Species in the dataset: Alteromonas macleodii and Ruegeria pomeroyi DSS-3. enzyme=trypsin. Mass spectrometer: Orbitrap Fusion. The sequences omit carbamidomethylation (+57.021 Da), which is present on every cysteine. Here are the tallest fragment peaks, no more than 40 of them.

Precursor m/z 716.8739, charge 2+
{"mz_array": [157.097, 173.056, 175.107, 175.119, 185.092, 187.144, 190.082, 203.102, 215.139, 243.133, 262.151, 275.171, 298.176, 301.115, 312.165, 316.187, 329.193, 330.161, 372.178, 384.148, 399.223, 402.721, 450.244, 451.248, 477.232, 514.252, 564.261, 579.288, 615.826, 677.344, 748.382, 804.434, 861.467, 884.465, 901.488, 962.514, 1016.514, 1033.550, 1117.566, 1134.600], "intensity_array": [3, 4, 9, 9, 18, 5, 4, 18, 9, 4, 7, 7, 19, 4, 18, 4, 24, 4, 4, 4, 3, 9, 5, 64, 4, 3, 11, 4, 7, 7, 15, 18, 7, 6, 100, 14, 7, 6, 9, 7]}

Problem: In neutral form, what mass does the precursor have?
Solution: 1431.733 Da, i.e. (m/z − 1.00728) × 2.

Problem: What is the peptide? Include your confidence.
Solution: TTLTDPPKEQFR (almost certain)

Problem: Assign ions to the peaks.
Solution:
* 175.107 = a2
* 175.119 = y1
* 185.092 = b2-H2O
* 187.144 = internal-TL-CO
* 203.102 = b2
* 215.139 = internal-TL
* 298.176 = b3-H2O
* 316.187 = b3
* 399.223 = b4-H2O
* 402.721 = y6 2+
* 450.244 = y3
* 451.248 = y7 2+
* 514.252 = b5-H2O
* 579.288 = y4
* 615.826 = y10 2+
* 804.434 = y6
* 884.465 = y7-NH3
* 901.488 = y7
* 1016.514 = y8
* 1117.566 = y9
Likely co-fragmented peptide: DGQTATIAISSDGAK, 2+, precursor 717.85. Ions: b2 173.056, y3 275.171, b3 301.115, y5 477.232, y6 564.261, y7 677.344, y8 748.382, y9 861.467, y10 962.514, y11 1033.550, y12 1134.600